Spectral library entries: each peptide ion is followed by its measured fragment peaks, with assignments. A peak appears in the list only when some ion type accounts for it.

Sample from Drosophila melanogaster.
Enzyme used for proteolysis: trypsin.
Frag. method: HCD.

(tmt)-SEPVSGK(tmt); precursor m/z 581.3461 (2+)
230.170 100 whole tag
289.207 10 a1
317.203 28 b1
376.277 18 y1
418.251 29 a2
433.298 14 y2
446.246 44 b2
520.330 32 y3
543.299 7 b3
572.345 6 precursor-H2O++
614.372 8 a4
619.400 7 y4
642.369 11 b4
716.452 62 y5
845.495 12 y6
ID confidence: high, 99%

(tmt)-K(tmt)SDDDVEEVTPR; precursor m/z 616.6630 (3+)
112.087 14 immonium R-NH3
158.093 12 y1-NH3
175.119 75 y1
230.171 50 whole tag
255.146 32 y2-NH3
272.172 20 y2
395.248 28 b3++
452.762 38 b4++
472.289 13 y4
510.275 100 b5++
559.810 28 b6++
601.332 14 y5
624.331 52 b7++
688.852 54 b8++
730.375 10 y6
829.443 25 y7
944.469 17 y8
1059.496 14 y9
1261.559 9 y11
ID confidence: high, 99%

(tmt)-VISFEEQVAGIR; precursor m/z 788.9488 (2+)
101.071 5 immonium Q
102.055 7 immonium E
120.081 15 immonium F
143.118 11 VA-CO internal
158.093 11 y1-NH3
171.113 6 VA internal
175.119 27 y1
207.113 11 SF-CO internal
228.134 5 QV internal
230.170 100 whole tag
235.108 10 SF internal
240.098 7 EQ-H2O internal
241.082 10 EE-H2O internal
258.108 9 EQ internal
259.092 8 EE internal
277.118 8 FE internal
301.243 33 a1
328.198 6 y3-NH3
329.238 33 b1
364.150 8 SFE internal
369.140 7 EEQ-H2O internal
387.151 7 EEQ internal
399.235 5 y4-NH3
416.262 5 y4
442.322 11 b2
493.193 7 SFEE internal
529.355 14 b3
643.388 7 y6
676.422 9 b4
772.431 7 y7
805.467 16 b5
934.509 10 b6
1062.566 7 b7
1135.574 6 y10
1248.661 6 y11
ID confidence: high, 99%

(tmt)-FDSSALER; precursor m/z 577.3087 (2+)
102.055 6 immonium E
112.087 12 immonium R-NH3
120.081 42 immonium F
158.092 34 y1-NH3
175.119 100 y1
228.098 7 SSA-H2O internal
230.170 43 whole tag
246.109 7 SSA internal
287.135 10 y2-NH3
377.245 9 b1
492.272 16 b2
579.304 10 b3
638.340 13 a4
648.325 13 b4-H2O
662.347 32 y6
666.335 33 b4
719.363 6 b5-H2O
737.373 28 b5
ID confidence: high, 99%